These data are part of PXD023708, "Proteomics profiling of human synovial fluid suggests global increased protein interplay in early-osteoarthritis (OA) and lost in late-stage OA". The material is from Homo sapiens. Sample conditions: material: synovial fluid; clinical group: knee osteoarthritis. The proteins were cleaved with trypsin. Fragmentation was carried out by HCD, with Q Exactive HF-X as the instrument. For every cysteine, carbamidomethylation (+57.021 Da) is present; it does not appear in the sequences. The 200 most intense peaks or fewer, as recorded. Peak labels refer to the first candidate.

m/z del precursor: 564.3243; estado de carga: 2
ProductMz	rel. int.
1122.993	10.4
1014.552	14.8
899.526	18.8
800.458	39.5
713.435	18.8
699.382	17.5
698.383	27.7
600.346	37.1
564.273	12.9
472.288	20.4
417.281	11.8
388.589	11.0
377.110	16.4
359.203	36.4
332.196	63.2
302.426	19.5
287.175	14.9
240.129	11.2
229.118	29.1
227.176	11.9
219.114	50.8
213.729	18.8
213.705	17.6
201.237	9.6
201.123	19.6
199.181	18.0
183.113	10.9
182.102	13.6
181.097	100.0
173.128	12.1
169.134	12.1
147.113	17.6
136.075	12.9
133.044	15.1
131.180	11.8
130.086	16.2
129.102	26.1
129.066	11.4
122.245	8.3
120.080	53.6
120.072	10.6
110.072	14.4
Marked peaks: 201.12 is a2, 229.12 is b2, 359.20 is y3, 472.29 is y4, 600.35 is y5, 713.44 is y6, 800.46 is y7, 899.53 is y8, 1014.55 is y9
Best hit: LDVSIQLPSR 0.50; or LDVSLQLPSR 0.50
Observed mass: 1126.634 Da